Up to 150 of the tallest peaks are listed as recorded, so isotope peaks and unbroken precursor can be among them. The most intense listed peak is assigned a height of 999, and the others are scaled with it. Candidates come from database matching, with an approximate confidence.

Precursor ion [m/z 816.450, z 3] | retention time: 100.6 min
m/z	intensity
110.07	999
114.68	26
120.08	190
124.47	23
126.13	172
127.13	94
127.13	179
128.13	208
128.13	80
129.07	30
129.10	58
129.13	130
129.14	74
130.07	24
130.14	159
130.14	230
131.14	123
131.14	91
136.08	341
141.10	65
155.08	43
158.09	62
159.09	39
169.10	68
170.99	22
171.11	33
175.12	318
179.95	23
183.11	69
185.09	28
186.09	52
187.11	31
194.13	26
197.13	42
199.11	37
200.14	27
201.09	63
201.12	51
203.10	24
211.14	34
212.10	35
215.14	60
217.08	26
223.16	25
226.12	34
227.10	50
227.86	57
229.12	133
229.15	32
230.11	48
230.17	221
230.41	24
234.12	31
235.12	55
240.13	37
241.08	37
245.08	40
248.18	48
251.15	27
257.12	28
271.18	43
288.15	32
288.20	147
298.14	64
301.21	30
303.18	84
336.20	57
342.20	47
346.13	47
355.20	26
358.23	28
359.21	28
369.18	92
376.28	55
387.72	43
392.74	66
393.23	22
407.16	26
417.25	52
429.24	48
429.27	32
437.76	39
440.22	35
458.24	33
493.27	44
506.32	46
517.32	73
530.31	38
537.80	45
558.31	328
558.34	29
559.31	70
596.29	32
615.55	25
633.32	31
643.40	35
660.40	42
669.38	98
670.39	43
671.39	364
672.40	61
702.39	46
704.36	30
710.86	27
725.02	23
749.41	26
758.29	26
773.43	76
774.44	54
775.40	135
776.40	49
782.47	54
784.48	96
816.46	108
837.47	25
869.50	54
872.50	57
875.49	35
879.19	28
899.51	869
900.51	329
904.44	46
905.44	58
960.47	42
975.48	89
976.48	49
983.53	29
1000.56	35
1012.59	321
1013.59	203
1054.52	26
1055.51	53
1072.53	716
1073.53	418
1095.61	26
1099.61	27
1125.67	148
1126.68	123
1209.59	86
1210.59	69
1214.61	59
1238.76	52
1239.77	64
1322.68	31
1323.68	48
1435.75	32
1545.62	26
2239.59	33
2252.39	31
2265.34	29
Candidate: (+229.16)-AGAEILDLLLHPAEAASEELR (prob. 0.99)
Chemical formula: C105[13C]4H180N27[15N]O35 | Calculated monoisotopic mass: 2446.3270 Da | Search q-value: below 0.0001 | Source protein: Protein ecdysoneless (ecd, Q9W032) | Position in protein: 400-420 | Taxon: Drosophila melanogaster | Measured neutral mass: 2446.328 Da | Order not fixed by the main ion series: S17-E18
Matched peaks:
| m/z | ion |
|---|---|
| 110.07 | imm. H |
| 126.13 | tag reporter |
| 127.13 | tag reporter |
| 127.13 | tag reporter |
| 128.13 | tag reporter |
| 128.13 | tag reporter |
| 129.07 | int(GA) |
| 129.13 | tag reporter |
| 129.14 | tag reporter |
| 130.14 | tag reporter |
| 130.14 | tag reporter |
| 131.14 | tag reporter |
| 131.14 | tag reporter |
| 141.10 | int(PA-CO) |
| 158.09 | y1-NH3 |
| 169.10 | int(PA) |
| 175.12 | y1 |
| 201.09 | int(AE) |
| 201.12 | int(LD-CO) |
| 212.10 | int(AAS-H2O) |
| 217.08 | int(SE) |
| 223.16 | int(LH-CO) |
| 229.12 | int(LD) |
| 230.11 | int(AAS) |
| 230.17 | tag ion |
| 235.12 | int(HP) |
| 251.15 | int(LH) |
| 271.18 | y2-NH3 |
| 288.20 | y2 |
| 298.14 | int(PAE) |
| 301.21 | b1 |
| 342.20 | int(ILD) |
| 346.13 | int(SEE) |
| 358.23 | b2 |
| 369.18 | int(PAEA) |
| 417.25 | y3 |
| 429.27 | b3 |
| 440.22 | int(PAEAA) |
| 530.31 | a4 |
| 558.31 | b4 |
| 559.31 | b4+i |
| 596.29 | y11-H2O(2+) |
| 633.32 | y5 |
| 643.40 | a5 |
| 671.39 | b5 |
| 672.40 | b5+i |
| 704.36 | y6 |
| 775.40 | y7 |
| 776.40 | y7+i |
| 784.48 | b6 |
| 872.50 | b15(2+) |
| 899.51 | b7 |
| 900.51 | b7+i |
| 904.44 | y8 |
| 975.48 | y9 |
| 976.48 | y9+i |
| 1012.59 | b8 |
| 1013.59 | b8+i |
| 1054.52 | y10-H2O |
| 1072.53 | y10 |
| 1073.53 | y10+i |
| 1125.67 | b9 |
| 1126.68 | b9+i |
| 1209.59 | y11 |
| 1210.59 | y11+i |
| 1238.76 | b10 |
| 1239.77 | b10+i |
| 1322.68 | y12 |
| 1323.68 | y12+i |
| 1435.75 | y13 |

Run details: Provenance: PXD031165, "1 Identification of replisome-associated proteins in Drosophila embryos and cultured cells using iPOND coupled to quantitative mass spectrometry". The specimen is from Drosophila melanogaster. Recorded for this sample: extract: iPOND streptavidin pull-down of EdU-labelled nascent chromatin; multiplexed conditions: EdU pulse and thymidine chase replicates. Protease: trypsin. How were the ions fragmented? By HCD.